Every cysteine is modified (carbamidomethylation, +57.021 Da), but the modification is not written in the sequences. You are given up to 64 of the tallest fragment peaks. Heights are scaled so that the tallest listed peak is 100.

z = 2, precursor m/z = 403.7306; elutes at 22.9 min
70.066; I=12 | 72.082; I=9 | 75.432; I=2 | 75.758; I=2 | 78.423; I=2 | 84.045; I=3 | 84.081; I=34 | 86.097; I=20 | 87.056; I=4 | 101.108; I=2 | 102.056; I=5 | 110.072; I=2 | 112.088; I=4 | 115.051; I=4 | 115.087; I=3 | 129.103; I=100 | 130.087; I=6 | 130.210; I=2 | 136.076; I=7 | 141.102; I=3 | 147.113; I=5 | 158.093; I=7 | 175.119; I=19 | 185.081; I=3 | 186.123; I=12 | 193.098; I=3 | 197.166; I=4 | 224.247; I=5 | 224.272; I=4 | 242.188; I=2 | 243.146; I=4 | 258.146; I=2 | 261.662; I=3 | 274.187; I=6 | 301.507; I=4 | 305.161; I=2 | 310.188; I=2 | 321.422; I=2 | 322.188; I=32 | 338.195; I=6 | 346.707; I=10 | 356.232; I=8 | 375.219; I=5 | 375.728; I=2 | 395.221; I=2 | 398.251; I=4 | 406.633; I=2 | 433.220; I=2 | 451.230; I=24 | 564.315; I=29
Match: GGKIEFR
Probability correct: 0.99
Precursor error: +2.5 ppm
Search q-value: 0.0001
Residues whose order the peaks leave open: none
Assignments:
  84.045 Imm-E-H2O
  84.081 Imm-K-NH3
  86.097 Imm-L/I
  87.056 a2
  101.108 Imm-K
  102.056 Imm-E
  112.088 Imm-R-NH3
  115.051 b2
  158.093 y1-NH3
  175.119 y1
  186.123 int GK
  242.188 int KI
  243.146 b3
  305.161 y2-NH3
  322.188 y2
  338.195 y5-NH3 2+
  346.707 y5 2+
  356.232 b4
  375.219 y6 2+
  395.221 precursor-NH3 2+
  433.220 y3-H2O
  451.230 y3
  564.315 y4

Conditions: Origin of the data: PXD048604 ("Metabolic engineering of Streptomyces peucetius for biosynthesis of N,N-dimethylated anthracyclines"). The sample material stems from Streptomyces peucetius subsp. caesius. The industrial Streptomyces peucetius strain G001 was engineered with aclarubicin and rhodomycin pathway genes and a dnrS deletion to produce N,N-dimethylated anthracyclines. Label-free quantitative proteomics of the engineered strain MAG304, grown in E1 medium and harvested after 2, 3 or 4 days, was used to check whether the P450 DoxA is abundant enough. Digestion: trypsin. Measured on Q Exactive HF (HCD).